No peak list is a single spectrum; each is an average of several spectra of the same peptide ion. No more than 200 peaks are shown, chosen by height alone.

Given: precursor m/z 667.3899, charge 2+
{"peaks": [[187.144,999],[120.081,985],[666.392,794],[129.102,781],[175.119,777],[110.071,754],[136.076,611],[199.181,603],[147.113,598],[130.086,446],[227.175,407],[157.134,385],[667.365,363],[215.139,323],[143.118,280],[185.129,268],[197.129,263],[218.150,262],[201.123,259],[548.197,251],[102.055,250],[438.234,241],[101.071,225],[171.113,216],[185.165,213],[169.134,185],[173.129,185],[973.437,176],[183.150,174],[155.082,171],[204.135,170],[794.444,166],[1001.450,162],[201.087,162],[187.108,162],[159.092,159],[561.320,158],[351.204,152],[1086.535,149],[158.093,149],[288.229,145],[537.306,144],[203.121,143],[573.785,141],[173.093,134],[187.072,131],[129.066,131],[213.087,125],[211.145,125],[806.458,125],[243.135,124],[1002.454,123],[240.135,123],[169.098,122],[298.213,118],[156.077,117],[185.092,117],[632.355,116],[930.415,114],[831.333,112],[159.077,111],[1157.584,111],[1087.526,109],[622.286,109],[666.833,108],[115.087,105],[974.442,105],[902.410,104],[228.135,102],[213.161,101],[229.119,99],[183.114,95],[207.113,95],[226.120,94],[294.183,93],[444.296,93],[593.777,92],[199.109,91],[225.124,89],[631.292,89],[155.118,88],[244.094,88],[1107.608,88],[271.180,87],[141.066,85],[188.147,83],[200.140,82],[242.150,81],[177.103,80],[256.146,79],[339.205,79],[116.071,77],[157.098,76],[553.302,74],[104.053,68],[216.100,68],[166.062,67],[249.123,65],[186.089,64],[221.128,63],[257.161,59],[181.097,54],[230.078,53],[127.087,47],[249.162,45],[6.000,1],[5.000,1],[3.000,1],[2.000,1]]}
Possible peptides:
1. ILAEISGIVSFGK - 0.99
Mods: none
Calculated monoisotopic mass: 1332.7653 Da
Protein match: DNA-directed RNA polymerase subunit beta' (rpoC, P0A8T7)
Residues: 1155-1167
Protein's organism: Escherichia coli
Assigned peaks: imm(E) = 102.06, imm(F) = 120.08, y1-18 = 129.10, y1-17 = 130.09, y1 = 147.11, y2-17 = 187.11, a2 = 199.18, y2 = 204.14, b2 = 227.18, b3 = 298.21, y3 = 351.20, y4 = 438.23, y5 = 537.31, y8 = 794.44, y11 = 1107.61

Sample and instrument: Taxonomy: Escherichia coli. Method used for fragmentation: HCD.